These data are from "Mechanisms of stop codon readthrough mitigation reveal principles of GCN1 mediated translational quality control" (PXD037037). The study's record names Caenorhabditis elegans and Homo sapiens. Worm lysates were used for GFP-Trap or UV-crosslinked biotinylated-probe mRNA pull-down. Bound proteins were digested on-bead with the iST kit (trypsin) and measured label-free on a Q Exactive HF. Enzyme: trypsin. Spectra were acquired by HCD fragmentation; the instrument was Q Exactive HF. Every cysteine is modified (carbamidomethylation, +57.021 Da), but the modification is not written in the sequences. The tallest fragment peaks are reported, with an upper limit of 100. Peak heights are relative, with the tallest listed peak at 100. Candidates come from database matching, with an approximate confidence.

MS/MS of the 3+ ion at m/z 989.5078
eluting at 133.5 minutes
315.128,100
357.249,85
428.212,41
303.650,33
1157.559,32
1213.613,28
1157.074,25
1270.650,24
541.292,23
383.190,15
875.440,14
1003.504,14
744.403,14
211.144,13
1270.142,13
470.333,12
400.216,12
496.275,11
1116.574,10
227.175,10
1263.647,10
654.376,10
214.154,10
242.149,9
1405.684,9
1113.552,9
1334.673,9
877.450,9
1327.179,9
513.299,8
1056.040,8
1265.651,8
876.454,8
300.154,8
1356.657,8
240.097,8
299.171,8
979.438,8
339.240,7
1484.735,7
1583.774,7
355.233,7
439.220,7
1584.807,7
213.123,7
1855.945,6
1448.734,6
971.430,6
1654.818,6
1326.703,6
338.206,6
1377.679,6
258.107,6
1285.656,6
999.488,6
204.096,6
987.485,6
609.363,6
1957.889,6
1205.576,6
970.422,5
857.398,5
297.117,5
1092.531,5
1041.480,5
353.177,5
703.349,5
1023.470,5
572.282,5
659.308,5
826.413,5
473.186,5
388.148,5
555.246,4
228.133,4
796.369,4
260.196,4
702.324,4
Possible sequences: unknown
Precursor neutral mass: 2965.502 Da